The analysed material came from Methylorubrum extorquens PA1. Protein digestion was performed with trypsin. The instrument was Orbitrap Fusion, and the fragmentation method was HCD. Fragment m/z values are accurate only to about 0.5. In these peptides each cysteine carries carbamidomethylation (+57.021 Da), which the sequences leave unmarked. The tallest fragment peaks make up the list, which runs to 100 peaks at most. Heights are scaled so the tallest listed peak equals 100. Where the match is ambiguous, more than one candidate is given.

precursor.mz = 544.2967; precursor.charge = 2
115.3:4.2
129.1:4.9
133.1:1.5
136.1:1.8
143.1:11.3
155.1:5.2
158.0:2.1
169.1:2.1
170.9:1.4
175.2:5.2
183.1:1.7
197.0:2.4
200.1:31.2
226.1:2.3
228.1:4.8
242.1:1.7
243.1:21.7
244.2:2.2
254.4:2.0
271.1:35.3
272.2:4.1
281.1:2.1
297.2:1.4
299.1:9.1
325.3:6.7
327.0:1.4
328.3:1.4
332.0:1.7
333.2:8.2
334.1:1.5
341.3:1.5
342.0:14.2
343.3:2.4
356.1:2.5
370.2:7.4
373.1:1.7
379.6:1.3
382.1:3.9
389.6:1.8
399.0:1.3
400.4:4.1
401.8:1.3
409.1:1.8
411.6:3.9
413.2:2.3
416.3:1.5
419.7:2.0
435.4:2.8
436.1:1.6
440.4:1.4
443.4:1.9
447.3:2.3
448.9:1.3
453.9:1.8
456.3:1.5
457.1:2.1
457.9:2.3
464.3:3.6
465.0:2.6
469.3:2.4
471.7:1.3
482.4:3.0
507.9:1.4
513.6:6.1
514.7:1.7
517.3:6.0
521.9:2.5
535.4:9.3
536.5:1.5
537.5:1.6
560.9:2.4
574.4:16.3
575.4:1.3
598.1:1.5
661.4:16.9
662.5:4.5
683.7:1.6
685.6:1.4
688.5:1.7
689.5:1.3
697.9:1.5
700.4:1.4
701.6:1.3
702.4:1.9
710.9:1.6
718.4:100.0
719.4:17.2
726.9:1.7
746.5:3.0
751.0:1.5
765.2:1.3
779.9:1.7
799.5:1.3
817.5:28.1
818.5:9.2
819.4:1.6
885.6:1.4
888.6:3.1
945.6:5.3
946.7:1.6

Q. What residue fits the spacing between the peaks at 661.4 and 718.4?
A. The difference is 57.0, which corresponds to glycine (G), residue mass 57.0.

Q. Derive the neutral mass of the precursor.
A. Neutral mass: 1086.579 Da; formula: (m/z − 1.00728) × 2.

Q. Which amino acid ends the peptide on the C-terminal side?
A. R, that is, arginine.

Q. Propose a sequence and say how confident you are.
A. AAGAVGSGALGTR
Estimated probability: 99%

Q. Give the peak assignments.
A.
175.2 y(1)
333.2 y(3)
517.3 y(5)
574.4 y(6)
661.4 y(7)
718.4 y(8)
817.5 y(9)
888.6 y(10)
945.6 y(11)
143.1 b(2)
200.1 b(3)
271.1 b(4)
370.2 b(5)
243.1 a(4)
535.4 precursor-H2O^2
575.4 y(6) isotope
662.5 y(7) isotope
719.4 y(8) isotope
818.5 y(9) isotope
946.7 y(11) isotope

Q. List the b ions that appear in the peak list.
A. b2, b3, b4 and b5.

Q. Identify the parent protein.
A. histidine kinase (KEC54_10320, A0AAX3WKC2), residues 225 to 237; it is shared, with other genes numbering 1.

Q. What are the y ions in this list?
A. y1, y3, y5, y6, y7, y8, y9, y10 and y11.